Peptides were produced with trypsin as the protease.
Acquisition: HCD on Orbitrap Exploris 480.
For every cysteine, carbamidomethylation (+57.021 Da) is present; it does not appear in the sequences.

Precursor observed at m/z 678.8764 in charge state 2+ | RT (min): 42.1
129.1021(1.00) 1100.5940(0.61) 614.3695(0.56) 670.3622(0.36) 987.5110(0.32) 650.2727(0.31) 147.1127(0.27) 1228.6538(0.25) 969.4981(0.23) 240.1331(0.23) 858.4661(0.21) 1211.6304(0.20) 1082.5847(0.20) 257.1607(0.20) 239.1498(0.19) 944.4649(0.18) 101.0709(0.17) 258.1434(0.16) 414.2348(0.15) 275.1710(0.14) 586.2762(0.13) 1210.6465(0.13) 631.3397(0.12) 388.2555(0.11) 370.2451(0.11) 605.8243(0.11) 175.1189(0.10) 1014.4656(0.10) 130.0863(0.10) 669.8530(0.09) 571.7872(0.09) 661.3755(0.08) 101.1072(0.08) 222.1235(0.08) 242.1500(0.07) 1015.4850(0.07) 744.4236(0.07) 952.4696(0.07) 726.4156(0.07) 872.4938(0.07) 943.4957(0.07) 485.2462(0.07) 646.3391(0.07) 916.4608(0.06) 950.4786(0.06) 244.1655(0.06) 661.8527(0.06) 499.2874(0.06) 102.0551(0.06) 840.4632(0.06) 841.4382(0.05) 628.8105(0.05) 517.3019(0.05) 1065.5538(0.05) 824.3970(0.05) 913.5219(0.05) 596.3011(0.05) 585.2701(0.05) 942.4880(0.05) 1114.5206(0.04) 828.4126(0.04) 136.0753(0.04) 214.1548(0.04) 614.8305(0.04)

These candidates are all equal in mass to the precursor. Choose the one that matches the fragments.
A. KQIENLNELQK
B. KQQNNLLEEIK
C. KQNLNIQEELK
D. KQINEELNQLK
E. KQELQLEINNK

It is A, KQIENLNELQK.

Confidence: confident, 99%
Annotation: 147.1127 -> y1, 275.1710 -> y2, 388.2555 -> y3, 517.3019 -> y4, 631.3397 -> y5, 744.4236 -> y6, 858.4661 -> y7, 987.5110 -> y8, 1100.5940 -> y9, 1228.6538 -> y10, 614.8305 -> y10 2+, 257.1607 -> b2, 370.2451 -> b3, 499.2874 -> b4, 726.4156 -> b6, 840.4632 -> b7, 969.4981 -> b8, 1082.5847 -> b9, 1210.6465 -> b10, 605.8243 -> b10 2+, 129.1021 -> y1-H2O, 130.0863 -> y1-NH3, 258.1434 -> y2-NH3, 841.4382 -> y7-NH3, 1211.6304 -> y10-NH3, 239.1498 -> b2-H2O, 240.1331 -> b2-NH3, 596.3011 -> b5-NH3, 952.4696 -> b8-NH3, 1065.5538 -> b9-NH3, 101.1072 -> a1, 670.3622 -> precursor-NH3 2+, 214.1548 -> int QI-CO, 242.1500 -> int QI, 101.0709 -> immonium Q, 102.0551 -> immonium E